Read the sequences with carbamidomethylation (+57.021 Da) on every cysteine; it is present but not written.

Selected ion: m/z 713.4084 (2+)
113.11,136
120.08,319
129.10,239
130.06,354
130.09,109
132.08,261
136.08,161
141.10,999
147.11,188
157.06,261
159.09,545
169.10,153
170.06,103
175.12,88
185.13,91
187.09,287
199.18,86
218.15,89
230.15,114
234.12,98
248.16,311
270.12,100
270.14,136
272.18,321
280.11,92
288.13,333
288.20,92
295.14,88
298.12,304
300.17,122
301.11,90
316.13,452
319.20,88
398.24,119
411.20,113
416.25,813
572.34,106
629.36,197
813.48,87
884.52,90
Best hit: EWIIAALGPSAVAK - firm
PTMs: none
Calculated monoisotopic mass: 1424.8028 Da
Matched intensity: 34%
Cleavages seen: 7 of 13
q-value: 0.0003
Fragment matches: [(159.09, "W immonium"), (316.13, "b2"), (288.13, "a2"), (298.12, "b2-H2O"), (129.10, "y1-H2O"), (629.36, "y7"), (147.11, "y1"), (398.24, "y9-H2O^2"), (411.20, "b3-H2O"), (130.09, "y1-NH3"), (572.34, "y6"), (884.52, "y10"), (218.15, "y2"), (813.48, "y9")]

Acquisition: The peptides result from digestion with trypsin. The fragments were produced by HCD.